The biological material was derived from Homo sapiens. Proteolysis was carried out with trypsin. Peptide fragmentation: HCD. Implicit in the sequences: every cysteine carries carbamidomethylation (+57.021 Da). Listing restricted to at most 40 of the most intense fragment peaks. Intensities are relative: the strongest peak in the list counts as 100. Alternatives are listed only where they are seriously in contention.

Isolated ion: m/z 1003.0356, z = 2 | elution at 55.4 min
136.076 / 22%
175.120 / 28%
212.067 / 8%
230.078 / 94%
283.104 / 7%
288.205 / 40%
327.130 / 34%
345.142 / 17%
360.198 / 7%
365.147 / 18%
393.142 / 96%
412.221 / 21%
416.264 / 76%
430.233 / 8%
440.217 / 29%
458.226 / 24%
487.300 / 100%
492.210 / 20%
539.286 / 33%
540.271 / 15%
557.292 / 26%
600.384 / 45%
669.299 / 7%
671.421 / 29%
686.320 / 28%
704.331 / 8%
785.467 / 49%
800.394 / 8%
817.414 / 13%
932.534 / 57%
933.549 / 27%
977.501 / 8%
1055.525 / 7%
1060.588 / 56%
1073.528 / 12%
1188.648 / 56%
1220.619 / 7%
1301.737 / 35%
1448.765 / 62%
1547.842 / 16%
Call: ETNLVM[Oxidation]LQQFNALAQLR (prob. 0.99)
Modifications: oxidation on M6
Molecular formula: C87H145N25O27S
Intensity explained: 73%
Bond coverage: 14 of 16
Species: Homo sapiens
Neutral mass: 2004.057 Da
Peak assignments:
175.120  y1
288.205  y2
327.130  b3-18
345.142  b3
360.198  LVM[Oxidation] internal
416.264  y3
430.233  a4
440.217  b4-18
458.226  b4
487.300  y4
539.286  b5-18
540.271  b5-17
557.292  b5
600.384  y5
671.421  y6
686.320  b6-18
704.331  b6
785.467  y7
800.394  b7-17
817.414  b7
932.534  y8
1055.525  b9-18
1060.588  y9
1073.528  b9
1188.648  y10
1301.737  y11
1448.765  y12
1547.842  y13